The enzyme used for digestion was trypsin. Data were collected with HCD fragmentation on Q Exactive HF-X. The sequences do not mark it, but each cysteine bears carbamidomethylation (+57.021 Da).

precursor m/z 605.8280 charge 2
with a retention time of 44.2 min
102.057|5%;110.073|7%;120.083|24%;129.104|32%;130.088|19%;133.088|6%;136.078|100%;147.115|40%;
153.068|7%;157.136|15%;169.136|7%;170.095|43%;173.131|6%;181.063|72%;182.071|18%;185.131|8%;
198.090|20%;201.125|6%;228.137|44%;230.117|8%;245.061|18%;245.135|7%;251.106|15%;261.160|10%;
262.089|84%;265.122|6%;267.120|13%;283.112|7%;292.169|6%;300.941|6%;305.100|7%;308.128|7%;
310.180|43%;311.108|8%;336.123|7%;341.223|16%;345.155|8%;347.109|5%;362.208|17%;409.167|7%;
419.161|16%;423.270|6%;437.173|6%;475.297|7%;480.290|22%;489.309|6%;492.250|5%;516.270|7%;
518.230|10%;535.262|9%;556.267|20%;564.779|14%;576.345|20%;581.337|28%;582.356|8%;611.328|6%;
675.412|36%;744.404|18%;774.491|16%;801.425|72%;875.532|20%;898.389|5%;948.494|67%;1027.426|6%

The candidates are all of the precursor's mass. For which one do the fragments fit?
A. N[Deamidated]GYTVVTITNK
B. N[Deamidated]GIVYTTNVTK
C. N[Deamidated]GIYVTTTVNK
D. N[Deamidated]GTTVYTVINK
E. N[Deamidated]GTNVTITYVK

Choose A, N[Deamidated]GYTVVTITNK.

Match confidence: almost certain, 98%
Peaks accounted for:
129.10 → y1-H2O
130.09 → y1-NH3
136.08 → Y immonium
147.12 → y1
261.16 → y2
308.13 → a3
336.12 → b3
362.21 → y3
419.16 → b4-H2O
437.17 → b4
475.30 → y4
518.23 → b5-H2O
576.35 → y5
675.41 → y6
875.53 → y8